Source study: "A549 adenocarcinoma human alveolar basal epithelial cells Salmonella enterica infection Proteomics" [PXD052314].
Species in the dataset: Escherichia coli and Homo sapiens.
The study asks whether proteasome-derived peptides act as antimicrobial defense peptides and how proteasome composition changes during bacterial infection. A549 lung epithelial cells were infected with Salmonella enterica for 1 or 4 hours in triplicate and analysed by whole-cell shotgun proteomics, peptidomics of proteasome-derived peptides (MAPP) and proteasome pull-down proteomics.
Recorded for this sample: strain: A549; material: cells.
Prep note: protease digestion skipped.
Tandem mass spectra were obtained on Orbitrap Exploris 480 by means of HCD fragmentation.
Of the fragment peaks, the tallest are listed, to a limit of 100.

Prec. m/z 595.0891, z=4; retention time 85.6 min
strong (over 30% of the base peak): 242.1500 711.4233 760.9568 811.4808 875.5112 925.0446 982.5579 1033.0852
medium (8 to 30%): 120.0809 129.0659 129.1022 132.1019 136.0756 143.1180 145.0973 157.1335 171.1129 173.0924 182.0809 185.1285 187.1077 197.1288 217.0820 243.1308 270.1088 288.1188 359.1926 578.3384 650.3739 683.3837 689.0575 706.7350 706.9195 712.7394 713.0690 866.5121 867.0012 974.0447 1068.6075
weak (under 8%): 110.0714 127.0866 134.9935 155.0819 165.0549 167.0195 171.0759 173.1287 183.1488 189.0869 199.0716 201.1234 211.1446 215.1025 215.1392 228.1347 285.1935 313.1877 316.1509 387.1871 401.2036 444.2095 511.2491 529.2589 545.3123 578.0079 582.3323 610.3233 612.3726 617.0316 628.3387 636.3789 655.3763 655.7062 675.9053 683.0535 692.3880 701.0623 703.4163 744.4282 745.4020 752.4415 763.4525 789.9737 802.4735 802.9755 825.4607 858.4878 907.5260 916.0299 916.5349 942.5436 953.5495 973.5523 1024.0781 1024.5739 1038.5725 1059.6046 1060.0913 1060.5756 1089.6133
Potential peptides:
#1 AGLATDVQTVAQRLKFRLNLY (confidence 0.99)
PTMs: none
Monoisotopic mass: 2376.3278 Da
Error: -0.2 ppm
Matched intensity: 80%
Bond coverage: 13 of 20
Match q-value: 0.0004
Protein match: Proteasome subunit beta type-3 (PSMB3, P49720)
Marked peaks: {"120.0809": "imm F", "129.0659": "b2+", "136.0756": "imm Y", "143.1180": "int GL-CO", "145.0973": "int AT-CO", "155.0819": "int AT-H2O", "157.1335": "int LA-CO", "171.1129": "int GL", "173.0924": "int AT", "173.1287": "int TV-CO", "182.0809": "y1+", "185.1285": "int LA", "187.1077": "int DV-CO", "189.0869": "int TD-CO", "199.0716": "int TD-H2O", "201.1234": "int TV", "215.1025": "int DV", "217.0820": "int TD", "228.1347": "int VQ", "242.1500": "b3+", "270.1088": "int ATD-H2O", "285.1935": "a4+", "288.1188": "int ATD", "313.1877": "b4+", "316.1509": "int TDV", "387.1871": "int ATDV", "401.2036": "int LATD", "444.2095": "int TDVQ", "511.2491": "b6-H2O+", "529.2589": "b6+", "610.3233": "b7-H2O+", "617.0316": "y15+++", "655.3763": "y16+++", "655.7062": "y16+++ iso1", "675.9053": "y10++", "689.0575": "y17+++", "711.4233": "y11++", "712.7394": "y18+++", "713.0690": "y18+++ iso1", "752.4415": "y12-NH3++", "760.9568": "y12++", "802.4735": "y13-H2O++", "802.9755": "y13-NH3++", "811.4808": "y13++", "825.4607": "y6+", "866.5121": "y14-H2O++", "867.0012": "y14-NH3++", "875.5112": "y14++", "916.0299": "y15-H2O++", "916.5349": "y15-NH3++", "925.0446": "y15++", "953.5495": "y7+", "973.5523": "y16-H2O++", "974.0447": "y16-NH3++", "982.5579": "y16++", "1024.0781": "y17-H2O++", "1024.5739": "y17-NH3++", "1033.0852": "y17++", "1059.6046": "y18-H2O++", "1060.0913": "y18-NH3++", "1068.6075": "y18++"}